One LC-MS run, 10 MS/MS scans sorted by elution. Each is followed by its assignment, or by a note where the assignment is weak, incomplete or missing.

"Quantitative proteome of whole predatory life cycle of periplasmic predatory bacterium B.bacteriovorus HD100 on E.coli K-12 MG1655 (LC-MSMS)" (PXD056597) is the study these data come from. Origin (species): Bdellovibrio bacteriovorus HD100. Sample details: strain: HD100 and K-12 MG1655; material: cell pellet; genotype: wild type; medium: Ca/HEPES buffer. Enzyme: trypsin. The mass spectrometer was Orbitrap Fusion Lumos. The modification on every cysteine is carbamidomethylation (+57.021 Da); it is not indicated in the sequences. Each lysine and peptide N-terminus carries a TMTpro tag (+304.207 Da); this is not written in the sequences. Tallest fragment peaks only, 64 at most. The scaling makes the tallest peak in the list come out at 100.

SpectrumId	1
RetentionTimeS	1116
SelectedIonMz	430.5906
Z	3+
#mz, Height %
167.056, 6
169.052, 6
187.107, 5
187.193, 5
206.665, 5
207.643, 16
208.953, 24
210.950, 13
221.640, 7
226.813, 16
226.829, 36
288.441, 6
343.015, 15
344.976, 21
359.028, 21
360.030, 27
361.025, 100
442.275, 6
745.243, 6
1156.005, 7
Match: no peptide assigned

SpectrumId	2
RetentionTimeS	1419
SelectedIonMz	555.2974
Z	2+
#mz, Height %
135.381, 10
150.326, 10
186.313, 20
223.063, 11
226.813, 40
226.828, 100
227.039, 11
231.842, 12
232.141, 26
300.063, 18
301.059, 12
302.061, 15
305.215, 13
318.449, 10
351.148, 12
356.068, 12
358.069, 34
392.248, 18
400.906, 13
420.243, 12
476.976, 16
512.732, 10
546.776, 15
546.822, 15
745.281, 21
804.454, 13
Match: unidentified

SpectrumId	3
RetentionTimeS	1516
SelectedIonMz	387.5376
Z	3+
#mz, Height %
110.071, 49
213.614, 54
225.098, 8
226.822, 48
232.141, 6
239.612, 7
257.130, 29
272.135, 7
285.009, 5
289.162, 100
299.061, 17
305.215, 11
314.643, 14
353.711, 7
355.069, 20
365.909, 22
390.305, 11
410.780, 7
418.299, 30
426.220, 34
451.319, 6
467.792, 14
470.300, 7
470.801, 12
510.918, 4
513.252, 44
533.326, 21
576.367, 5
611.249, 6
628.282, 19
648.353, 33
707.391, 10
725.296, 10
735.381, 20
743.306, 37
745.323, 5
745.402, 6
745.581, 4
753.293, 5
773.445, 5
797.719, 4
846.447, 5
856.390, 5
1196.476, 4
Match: unassigned

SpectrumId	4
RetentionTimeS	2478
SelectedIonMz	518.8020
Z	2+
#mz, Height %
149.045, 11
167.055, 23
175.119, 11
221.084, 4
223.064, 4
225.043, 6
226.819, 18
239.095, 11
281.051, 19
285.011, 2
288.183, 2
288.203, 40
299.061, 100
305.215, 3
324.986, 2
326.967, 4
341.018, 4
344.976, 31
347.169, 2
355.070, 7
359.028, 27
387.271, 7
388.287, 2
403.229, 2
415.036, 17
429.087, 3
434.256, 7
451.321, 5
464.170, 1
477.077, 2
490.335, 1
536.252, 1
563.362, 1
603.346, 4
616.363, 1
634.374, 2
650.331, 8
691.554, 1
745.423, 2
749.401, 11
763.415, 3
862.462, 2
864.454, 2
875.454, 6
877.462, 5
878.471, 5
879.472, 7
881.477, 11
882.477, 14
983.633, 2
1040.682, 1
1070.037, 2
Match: not identified

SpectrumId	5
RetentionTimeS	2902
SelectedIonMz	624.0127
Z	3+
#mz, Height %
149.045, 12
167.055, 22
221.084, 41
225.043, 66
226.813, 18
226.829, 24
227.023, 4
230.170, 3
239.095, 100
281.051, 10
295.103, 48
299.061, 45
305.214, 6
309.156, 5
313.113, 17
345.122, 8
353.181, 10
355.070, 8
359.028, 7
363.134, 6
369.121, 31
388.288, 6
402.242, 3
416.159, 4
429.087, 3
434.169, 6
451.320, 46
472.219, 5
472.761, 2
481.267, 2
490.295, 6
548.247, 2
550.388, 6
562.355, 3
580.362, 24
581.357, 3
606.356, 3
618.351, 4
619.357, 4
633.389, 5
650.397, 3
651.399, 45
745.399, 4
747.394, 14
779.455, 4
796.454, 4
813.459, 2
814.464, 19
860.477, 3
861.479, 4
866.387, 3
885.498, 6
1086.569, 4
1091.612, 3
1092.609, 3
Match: not identified

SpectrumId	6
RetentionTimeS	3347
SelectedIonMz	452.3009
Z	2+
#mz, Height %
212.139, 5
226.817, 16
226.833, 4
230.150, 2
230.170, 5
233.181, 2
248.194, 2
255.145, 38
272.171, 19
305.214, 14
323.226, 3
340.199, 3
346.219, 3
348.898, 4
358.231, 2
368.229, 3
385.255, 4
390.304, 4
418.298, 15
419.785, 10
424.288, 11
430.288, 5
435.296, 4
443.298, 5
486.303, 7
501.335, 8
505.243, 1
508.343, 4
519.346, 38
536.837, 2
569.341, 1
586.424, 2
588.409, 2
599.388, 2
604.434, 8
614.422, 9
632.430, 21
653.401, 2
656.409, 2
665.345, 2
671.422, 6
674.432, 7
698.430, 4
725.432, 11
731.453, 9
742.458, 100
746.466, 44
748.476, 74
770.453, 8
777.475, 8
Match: no confident match

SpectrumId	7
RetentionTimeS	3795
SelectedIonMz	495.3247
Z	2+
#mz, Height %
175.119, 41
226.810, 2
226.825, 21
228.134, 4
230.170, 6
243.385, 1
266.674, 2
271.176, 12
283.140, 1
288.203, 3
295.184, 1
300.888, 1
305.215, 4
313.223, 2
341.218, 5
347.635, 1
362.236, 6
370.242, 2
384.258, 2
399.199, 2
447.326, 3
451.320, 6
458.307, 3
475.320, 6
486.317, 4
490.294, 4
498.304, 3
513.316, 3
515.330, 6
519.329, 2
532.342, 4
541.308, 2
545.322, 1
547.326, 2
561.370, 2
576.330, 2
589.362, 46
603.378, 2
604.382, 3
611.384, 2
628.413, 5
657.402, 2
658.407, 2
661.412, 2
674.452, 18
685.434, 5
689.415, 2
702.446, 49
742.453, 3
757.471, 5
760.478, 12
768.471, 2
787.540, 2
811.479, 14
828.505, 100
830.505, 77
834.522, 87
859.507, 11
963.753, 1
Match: GLGGLIR, 90%
Formula: C38[13C]7H81N11[15N]2O11; Calculated monoisotopic mass: 988.6354 Da; Intensity explained: 36%; Order not fixed by the main ion series: none
Fragment matches: 175.119 [y1] | 288.203 [y2] | 458.307 [y4] | 515.330 [y5] | 628.413 [y6] | 362.236 [b1] | 475.320 [b2] | 532.342 [b3] | 589.362 [b4] | 702.446 [b5] | 271.176 [y2-NH3] | 384.258 [y3-NH3] | 498.304 [y5-NH3] | 611.384 [y6-NH3] | 447.326 [a2] | 561.370 [a4] | 674.452 [a5] | 486.317 [precursor-H2O(2+)] | 228.134 [LGG internal] | 341.218 [LGGL internal] | 305.215 [intact tag]

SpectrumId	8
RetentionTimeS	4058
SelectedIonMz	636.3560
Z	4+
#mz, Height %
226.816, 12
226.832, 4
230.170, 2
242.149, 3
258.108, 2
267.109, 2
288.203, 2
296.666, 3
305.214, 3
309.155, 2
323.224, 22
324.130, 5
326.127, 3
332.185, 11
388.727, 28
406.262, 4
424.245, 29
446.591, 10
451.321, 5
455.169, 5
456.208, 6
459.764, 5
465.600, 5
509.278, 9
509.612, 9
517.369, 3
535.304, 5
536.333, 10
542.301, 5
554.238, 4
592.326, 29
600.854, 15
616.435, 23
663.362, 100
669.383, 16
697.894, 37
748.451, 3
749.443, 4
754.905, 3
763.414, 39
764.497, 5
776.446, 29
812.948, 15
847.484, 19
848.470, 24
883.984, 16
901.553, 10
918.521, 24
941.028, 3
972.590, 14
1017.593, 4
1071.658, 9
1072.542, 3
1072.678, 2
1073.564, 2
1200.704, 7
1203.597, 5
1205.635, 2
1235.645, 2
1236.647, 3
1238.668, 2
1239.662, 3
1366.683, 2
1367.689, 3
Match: no peptide assigned

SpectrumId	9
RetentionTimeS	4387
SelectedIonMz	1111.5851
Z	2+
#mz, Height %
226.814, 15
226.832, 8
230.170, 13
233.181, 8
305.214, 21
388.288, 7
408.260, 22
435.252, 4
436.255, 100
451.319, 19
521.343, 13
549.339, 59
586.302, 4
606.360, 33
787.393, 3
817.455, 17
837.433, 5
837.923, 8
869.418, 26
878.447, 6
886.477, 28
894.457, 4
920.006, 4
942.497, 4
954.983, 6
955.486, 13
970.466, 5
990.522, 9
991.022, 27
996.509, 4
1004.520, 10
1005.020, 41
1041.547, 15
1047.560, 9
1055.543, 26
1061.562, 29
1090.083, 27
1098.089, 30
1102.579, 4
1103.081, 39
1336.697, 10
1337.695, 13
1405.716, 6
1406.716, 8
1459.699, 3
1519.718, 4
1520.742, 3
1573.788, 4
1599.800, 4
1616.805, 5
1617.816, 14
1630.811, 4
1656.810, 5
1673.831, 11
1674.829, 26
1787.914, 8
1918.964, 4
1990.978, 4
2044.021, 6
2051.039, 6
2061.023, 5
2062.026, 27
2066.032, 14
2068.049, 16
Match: none found

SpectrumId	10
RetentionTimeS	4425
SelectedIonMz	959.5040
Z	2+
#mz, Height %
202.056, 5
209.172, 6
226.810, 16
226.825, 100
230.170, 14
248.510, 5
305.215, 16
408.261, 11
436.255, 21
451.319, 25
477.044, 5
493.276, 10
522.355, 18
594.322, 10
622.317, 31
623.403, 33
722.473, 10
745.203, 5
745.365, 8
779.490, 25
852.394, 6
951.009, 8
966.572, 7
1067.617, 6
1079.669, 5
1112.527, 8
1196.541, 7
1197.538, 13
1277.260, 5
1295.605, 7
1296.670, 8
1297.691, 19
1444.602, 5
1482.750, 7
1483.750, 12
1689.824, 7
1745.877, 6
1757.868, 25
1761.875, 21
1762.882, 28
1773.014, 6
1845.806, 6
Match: unknown